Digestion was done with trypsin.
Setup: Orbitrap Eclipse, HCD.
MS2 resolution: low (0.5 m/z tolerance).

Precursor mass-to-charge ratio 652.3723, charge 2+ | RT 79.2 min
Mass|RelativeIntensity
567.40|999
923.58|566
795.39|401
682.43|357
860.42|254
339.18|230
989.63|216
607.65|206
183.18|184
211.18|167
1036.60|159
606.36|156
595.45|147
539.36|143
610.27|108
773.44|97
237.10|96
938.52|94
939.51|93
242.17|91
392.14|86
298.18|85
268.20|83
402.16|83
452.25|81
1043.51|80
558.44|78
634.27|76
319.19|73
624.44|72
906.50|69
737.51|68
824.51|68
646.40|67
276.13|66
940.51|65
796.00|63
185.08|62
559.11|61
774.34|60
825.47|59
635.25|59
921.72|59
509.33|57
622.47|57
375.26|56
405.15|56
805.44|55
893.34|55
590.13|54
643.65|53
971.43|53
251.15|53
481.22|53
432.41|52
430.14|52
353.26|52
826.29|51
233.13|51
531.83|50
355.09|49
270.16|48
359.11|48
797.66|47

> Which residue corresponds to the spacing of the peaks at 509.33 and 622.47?
The gap equals 113.14 and corresponds to leucine or isoleucine (L/I), which has a residue mass of 113.08.

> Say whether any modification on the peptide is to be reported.
No, none to report.

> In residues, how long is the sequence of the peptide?
It contains 12 residues.

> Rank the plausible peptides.
1. GLPLQLSYLGSR [0.99]

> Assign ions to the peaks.
m/z 268.20: b3
m/z 319.19: y3
m/z 353.26: a4
m/z 432.41: y4
m/z 509.33: b5
m/z 567.40: y10^2
m/z 595.45: y5
m/z 622.47: b6
m/z 682.43: y6
m/z 795.39: y7
m/z 906.50: y8-NH3
m/z 923.58: y8
m/z 1036.60: y9

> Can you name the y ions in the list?
y3, y4, y5, y6, y7, y8, y9 and y10.